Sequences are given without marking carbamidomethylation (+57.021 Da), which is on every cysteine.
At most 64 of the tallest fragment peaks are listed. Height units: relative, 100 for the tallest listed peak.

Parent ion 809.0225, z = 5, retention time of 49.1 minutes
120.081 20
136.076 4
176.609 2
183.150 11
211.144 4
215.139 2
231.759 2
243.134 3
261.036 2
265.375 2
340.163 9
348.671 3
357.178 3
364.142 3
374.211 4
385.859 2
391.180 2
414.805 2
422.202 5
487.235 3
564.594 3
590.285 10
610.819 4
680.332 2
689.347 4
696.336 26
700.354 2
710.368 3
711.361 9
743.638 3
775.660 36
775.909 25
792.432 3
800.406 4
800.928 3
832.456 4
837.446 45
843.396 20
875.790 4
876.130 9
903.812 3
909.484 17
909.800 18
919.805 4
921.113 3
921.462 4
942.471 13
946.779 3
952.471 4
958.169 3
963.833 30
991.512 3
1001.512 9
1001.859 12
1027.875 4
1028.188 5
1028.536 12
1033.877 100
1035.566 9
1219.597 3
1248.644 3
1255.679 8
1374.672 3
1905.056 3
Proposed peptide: IENPNQFVPLYTDPQEVLEMRNKIREQNRQDVK
Assignment confidence: high, 90%
Could also be: none
Calculated mass: 4040.0538 Da | Precursor error: +5.5 ppm | Matched intensity: 61% | Bonds covered: 10 of 32 | Protein: Beta-adducin (ADD2, P35612) | Species: Homo sapiens | Precursor neutral mass: 4040.076 Da | Order not shown by the fragments: I1-E2, P4-Q6, P14-K33
Annotation:
120.081 20 imm(F)
136.076 4 imm(Y)
176.609 2 ?
183.150 11 int. PL-CO
211.144 4 int. PL
215.139 2 a2
231.759 2 ?
243.134 3 b2
261.036 2 ?
265.375 2 ?
340.163 9 int. PNQ
348.671 3 ?
357.178 3 b3
364.142 3 ?
374.211 4 int. PLY
385.859 2 ?
391.180 2 ?
414.805 2 ?
422.202 5 ?
487.235 3 int. PNQF
564.594 3 ?
590.285 10 int. PLYTD
610.819 4 ?
680.332 2 ?
689.347 4 ?
696.336 26 b6
700.354 2 ?
710.368 3 ?
711.361 9 ?
743.638 3 ?
775.660 36 ?
775.909 25 ?
792.432 3 ?
800.406 4 ?
800.928 3 ?
832.456 4 ?
837.446 45 y20+++
843.396 20 b7
875.790 4 y21+++
876.130 9 y21+++ isotope
903.812 3 ?
909.484 17 y22+++
909.800 18 ?
919.805 4 ?
921.113 3 ?
921.462 4 ?
942.471 13 b8
946.779 3 ?
952.471 4 ?
958.169 3 ?
963.833 30 y23+++
991.512 3 ?
1001.512 9 y24+++
1001.859 12 ?
1027.875 4 ?
1028.188 5 ?
1028.536 12 ?
1033.877 100 y25+++
1035.566 9 ?
1219.597 3 ?
1248.644 3 ?
1255.679 8 y20++
1374.672 3 ?
1905.056 3 ?

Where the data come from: Sample species: Homo sapiens. Enzyme: trypsin. The data were collected using HCD fragmentation.